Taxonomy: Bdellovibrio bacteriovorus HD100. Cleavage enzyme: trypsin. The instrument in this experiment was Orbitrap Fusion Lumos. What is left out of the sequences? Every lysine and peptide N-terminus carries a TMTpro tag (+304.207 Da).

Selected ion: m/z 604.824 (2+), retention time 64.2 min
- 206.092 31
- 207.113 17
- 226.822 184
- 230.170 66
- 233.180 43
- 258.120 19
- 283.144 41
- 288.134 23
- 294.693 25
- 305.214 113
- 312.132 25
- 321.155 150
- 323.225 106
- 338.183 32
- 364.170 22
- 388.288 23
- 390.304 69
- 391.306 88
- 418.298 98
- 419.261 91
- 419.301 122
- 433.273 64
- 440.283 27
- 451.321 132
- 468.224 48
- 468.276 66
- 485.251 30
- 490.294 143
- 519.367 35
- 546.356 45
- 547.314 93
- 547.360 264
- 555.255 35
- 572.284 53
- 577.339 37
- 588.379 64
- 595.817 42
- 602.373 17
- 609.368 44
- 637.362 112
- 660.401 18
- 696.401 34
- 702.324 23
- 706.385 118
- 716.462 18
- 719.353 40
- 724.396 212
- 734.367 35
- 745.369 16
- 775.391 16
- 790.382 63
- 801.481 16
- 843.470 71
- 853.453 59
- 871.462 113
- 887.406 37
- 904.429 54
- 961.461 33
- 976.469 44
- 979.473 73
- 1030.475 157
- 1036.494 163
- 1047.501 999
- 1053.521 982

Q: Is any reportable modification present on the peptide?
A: No modification to report.

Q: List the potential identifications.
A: NAFSFYR
How sure: 0.99

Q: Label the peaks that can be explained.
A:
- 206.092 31 [unknown]
- 207.113 17 [unknown]
- 226.822 184 [unknown]
- 230.170 66 [unknown]
- 233.180 43 [unknown]
- 258.120 19 [unknown]
- 283.144 41 [unknown]
- 288.134 23 [unknown]
- 294.693 25 [unknown]
- 305.214 113 [tag ion]
- 312.132 25 [unknown]
- 321.155 150 [y2-NH3]
- 323.225 106 [unknown]
- 338.183 32 [y2]
- 364.170 22 [unknown]
- 388.288 23 [unknown]
- 390.304 69 [unknown]
- 391.306 88 [unknown]
- 418.298 98 [unknown]
- 419.261 91 [b1]
- 419.301 122 [unknown]
- 433.273 64 [unknown]
- 440.283 27 [unknown]
- 451.321 132 [unknown]
- 468.224 48 [y3-NH3]
- 468.276 66 [unknown]
- 485.251 30 [y3]
- 490.294 143 [b2]
- 519.367 35 [unknown]
- 546.356 45 [unknown]
- 547.314 93 [unknown]
- 547.360 264 [unknown]
- 555.255 35 [y4-NH3]
- 572.284 53 [y4]
- 577.339 37 [unknown]
- 588.379 64 [unknown]
- 595.817 42 [precursor-H2O^2]
- 602.373 17 [unknown]
- 609.368 44 [a3]
- 637.362 112 [b3]
- 660.401 18 [unknown]
- 696.401 34 [a4]
- 702.324 23 [y5-NH3]
- 706.385 118 [b4-H2O]
- 716.462 18 [unknown]
- 719.353 40 [y5]
- 724.396 212 [b4]
- 734.367 35 [unknown]
- 745.369 16 [unknown]
- 775.391 16 [unknown]
- 790.382 63 [y6]
- 801.481 16 [unknown]
- 843.470 71 [a5]
- 853.453 59 [b5-H2O]
- 871.462 113 [b5]
- 887.406 37 [unknown]
- 904.429 54 [unknown]
- 961.461 33 [unknown]
- 976.469 44 [unknown]
- 979.473 73 [unknown]
- 1030.475 157 [unknown]
- 1036.494 163 [unknown]
- 1047.501 999 [unknown]
- 1053.521 982 [unknown]

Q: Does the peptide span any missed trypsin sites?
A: The peptide contains none.

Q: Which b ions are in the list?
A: b1, b2, b3, b4 and b5.

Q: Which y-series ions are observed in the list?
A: y2, y3, y4, y5 and y6.